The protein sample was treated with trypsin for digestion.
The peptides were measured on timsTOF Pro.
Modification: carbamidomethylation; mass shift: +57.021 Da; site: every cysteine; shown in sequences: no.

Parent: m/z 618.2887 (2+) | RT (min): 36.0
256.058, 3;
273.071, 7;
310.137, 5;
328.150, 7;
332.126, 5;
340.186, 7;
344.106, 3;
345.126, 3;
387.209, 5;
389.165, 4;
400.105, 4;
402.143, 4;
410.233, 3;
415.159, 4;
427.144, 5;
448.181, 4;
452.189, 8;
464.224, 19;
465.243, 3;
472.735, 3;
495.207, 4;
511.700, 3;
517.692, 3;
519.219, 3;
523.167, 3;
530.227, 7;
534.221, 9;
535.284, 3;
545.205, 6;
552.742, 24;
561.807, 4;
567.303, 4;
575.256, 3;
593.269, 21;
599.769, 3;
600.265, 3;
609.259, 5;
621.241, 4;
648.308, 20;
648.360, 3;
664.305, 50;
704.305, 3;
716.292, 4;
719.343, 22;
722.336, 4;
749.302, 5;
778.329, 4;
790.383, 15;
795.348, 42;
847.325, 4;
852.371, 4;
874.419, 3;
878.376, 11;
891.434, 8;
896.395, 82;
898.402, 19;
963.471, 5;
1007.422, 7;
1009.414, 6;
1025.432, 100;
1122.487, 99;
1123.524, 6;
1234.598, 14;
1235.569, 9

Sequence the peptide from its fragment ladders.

With m/z 618.2887 and charge 2+, the precursor has a neutral mass of 1234.563 Da.

For the y series, read from the C-terminus and start from water plus a proton (19.018):
y ion 464.224: +445.206 = an unresolved gap
y ion 593.269: +129.045 = E
y ion 664.305: +71.036 = A
y ion 795.348: +131.043 = M
y ion 896.395: +101.047 = T
y ion 1025.432: +129.037 = E
y ion 1122.487: +97.055 = P
From the final y ion to the whole peptide (MH+): 113.08 = L/I

Partial sequence: LPETMAE<445.206>. I and L are not distinguished.

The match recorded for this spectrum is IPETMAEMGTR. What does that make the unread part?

Gap 445.206 -> MGTR (445.211)
Peptide mass: 1234.569 Da (calculated).

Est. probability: 99%
Matched peaks: 464.224 -> y4, 593.269 -> y5, 664.305 -> y6, 795.348 -> y7, 896.395 -> y8, 1025.432 -> y9, 1122.487 -> y10, 340.186 -> b3, 575.256 -> y5-18, 778.329 -> y7-17, 878.376 -> y8-18, 1007.422 -> y9-18, 552.742 -> y10-18^2+, 1235.569 -> parent, 310.137 -> internal PET-18, 328.150 -> internal PET, 332.126 -> internal MAE, 530.227 -> internal PETMA